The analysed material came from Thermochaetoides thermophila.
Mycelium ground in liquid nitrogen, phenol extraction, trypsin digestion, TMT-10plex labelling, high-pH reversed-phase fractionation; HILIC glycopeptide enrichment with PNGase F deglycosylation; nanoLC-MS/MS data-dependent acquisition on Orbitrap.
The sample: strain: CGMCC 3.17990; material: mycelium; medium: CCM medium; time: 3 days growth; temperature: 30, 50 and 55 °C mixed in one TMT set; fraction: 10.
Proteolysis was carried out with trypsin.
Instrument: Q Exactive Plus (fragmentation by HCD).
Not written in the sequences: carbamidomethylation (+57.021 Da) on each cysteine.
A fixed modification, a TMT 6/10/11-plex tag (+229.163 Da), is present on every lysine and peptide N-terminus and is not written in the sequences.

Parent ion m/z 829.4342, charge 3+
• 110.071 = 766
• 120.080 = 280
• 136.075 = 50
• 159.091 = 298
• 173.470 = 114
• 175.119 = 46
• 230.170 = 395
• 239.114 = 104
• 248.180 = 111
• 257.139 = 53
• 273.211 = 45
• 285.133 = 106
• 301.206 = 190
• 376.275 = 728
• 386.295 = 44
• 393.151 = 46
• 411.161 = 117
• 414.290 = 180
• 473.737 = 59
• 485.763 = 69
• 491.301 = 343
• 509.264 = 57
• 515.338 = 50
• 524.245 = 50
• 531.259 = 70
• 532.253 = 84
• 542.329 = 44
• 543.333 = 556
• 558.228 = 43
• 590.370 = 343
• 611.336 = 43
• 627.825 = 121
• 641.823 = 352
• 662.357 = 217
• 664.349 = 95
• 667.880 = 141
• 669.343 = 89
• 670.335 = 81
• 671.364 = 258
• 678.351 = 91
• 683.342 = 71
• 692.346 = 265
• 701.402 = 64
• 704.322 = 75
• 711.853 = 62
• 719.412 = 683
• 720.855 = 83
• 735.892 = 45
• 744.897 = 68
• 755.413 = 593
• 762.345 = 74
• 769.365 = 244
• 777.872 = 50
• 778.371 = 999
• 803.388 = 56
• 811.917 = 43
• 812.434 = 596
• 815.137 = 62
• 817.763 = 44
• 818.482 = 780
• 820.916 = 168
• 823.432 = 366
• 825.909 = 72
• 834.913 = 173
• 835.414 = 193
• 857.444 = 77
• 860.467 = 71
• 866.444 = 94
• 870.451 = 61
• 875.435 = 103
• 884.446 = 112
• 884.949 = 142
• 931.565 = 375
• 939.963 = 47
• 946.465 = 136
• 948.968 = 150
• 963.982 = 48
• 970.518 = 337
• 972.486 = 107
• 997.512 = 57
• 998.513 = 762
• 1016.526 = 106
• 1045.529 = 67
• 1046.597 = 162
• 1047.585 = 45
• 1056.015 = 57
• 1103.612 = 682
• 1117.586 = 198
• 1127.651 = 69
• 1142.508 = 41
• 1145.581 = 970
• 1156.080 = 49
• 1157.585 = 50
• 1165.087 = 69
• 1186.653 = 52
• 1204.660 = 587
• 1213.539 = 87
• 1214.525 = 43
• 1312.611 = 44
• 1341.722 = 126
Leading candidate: AIEPDGWFHTGDIVEVDK - 0.99
PTMs: only the fixed ones; Molecular formula: C108[13C]8H174N24[15N]2O34; Calculated mass: 2485.2895 Da; Mass error: -3.5 ppm; Share of listed intensity explained: 84%; Bond coverage: 16 of 17; Organism: Chaetomium thermophilum; Neutral mass: 2485.281 Da; Residues whose order the peaks leave open: P4-D5
Matched peaks: 110.071: immonium H, 120.080: immonium F, 159.091: immonium W, 230.170: intact tag, 239.114: internal-HT, 257.139: internal-FH-CO, 273.211: a1, 285.133: internal-FH, 301.206: b1, 376.275: y1, 386.295: a2, 411.161: internal-HTGD, 414.290: b2, 491.301: y2, 515.338: a3, 543.333: b3, 590.370: y3, 641.823: b9++, 662.357: y10-H2O++, 671.364: y10++, 683.342: b10-H2O++, 692.346: b10++, 701.402: y4-H2O, 711.853: b11-H2O++, 719.412: y4, 720.855: b11++, 735.892: y11-H2O++, 744.897: y11++, 755.413: b5, 769.365: b12-H2O++, 778.371: b12++, 812.434: b6, 818.482: y5, 823.432: p-H2O+++, 825.909: b13-H2O++, 834.913: b13++, 835.414: b13++ 13C, 857.444: y13-H2O++, 866.444: y13++, 875.435: b14-H2O++, 884.446: b14++, 884.949: b14++ 13C, 931.565: y6, 939.963: b15-H2O++, 948.968: b15++, 963.982: y15-NH3++, 970.518: a7, 972.486: y15++, 998.513: b7, 1046.597: y7, 1056.015: b17++, 1103.612: y8, 1117.586: a8, 1145.581: b8, 1186.653: y9-H2O, 1204.660: y9, 1341.722: y10